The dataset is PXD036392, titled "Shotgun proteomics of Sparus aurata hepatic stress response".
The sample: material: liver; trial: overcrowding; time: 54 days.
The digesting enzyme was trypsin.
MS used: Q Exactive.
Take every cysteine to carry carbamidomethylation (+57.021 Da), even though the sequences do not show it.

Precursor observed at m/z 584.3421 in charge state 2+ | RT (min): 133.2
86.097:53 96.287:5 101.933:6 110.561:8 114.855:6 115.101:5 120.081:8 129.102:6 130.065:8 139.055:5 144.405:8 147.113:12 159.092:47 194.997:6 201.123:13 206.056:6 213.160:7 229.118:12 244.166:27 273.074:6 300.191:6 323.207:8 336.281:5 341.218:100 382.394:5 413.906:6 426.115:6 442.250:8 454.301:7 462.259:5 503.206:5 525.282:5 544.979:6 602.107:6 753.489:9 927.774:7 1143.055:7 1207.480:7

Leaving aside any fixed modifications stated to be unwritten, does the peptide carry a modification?
No, none to report.

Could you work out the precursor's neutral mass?
First m/z − 1.00728, then × 2: 1166.670 Da.

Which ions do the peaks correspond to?
y1 147.11, y2 244.17, y3 341.22, y4 454.30, y7 753.49, b2 229.12, y1-H2O 129.10, y3-H2O 323.21, a2 201.12, internal-VL 213.16, internal-SVL 300.19, imm L/I 86.10, imm W 159.09

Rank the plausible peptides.
1) LDWSVLLPPK, 99%

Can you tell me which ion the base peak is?
mz=341.218; ion=y3; description=the last 3 residues (PPK), charge 1+

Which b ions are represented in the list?
b2.